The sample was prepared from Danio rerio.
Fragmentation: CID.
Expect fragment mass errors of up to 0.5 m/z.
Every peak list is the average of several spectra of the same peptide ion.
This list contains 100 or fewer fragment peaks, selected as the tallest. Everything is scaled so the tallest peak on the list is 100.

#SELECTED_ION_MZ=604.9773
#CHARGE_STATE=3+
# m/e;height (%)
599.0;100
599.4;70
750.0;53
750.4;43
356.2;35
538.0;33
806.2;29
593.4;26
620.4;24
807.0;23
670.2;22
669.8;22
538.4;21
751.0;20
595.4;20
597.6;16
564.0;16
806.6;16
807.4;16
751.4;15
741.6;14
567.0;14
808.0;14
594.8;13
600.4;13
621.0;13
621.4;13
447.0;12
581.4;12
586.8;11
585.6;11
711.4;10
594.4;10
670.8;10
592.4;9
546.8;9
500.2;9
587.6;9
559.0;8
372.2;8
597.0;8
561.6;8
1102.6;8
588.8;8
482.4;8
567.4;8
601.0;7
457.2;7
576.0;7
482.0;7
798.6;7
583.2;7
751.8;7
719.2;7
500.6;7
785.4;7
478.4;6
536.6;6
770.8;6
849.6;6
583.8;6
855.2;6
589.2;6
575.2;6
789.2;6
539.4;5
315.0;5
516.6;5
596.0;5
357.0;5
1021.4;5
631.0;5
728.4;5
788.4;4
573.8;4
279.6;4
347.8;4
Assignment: NSIC(+57.02)VFEHDIGRPLR
Posterior probability: 99%
Also possible: none found
Modifications: carbamidomethylation on C4
Chemical formula: C78H125N25O23S
Calculated mass: 1811.9101 Da
Bonds covered: 7 of 14
Residues whose order the peaks leave open: N1-S2, H8-D9, I10-R15
Fragment annotation: y6^2 (356.2), b4-H2O (457.2), y8^2 (482.4), y13^3 or y9-H2O^2 (538.0), y9^2 (546.8), y5-NH3 (581.4), precursor-H2O^3 (599.0), y10^2 (620.4), y11^2 (670.2), y6 (711.4), y12^2 (750.0), y13^2 (806.6), b9 (1102.6)